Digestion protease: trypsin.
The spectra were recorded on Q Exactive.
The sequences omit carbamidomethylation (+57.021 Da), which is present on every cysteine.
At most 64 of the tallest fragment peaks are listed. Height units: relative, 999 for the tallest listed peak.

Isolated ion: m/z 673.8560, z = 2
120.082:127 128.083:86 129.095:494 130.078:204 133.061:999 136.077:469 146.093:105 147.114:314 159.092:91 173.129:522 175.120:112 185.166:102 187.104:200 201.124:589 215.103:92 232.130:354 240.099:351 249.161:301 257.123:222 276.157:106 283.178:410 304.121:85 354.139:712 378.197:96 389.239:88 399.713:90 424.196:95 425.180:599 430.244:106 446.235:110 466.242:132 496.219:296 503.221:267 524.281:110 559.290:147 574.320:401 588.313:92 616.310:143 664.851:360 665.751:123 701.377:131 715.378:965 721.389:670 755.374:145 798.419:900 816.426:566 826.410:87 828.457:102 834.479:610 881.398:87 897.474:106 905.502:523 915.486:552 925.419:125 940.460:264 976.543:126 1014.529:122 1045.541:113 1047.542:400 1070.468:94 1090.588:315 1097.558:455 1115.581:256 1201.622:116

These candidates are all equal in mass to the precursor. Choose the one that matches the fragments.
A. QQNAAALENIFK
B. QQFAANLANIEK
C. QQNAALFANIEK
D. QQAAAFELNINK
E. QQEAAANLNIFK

Final answer: C, QQNAALFANIEK. Matched b and y ions stand at 8 for A, 6 for B, 10 for C, 3 for D and 5 for E.

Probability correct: 99%
Matched peaks: {"F immonium": 120.082, "y1": 147.114, "b2-17": 240.099, "b2": 257.123, "y2": 276.157, "b3-17": 354.139, "y3": 389.239, "b4-18": 424.196, "b4-17": 425.180, "b5-17": 496.219, "y5": 574.320, "precursor-18^2": 664.851, "y6": 721.389, "b7-18": 755.374, "b8-18": 826.410, "y7": 834.479, "y8": 905.502, "b9-18": 940.460, "y9": 976.543, "y10": 1090.588, "y11-17": 1201.622}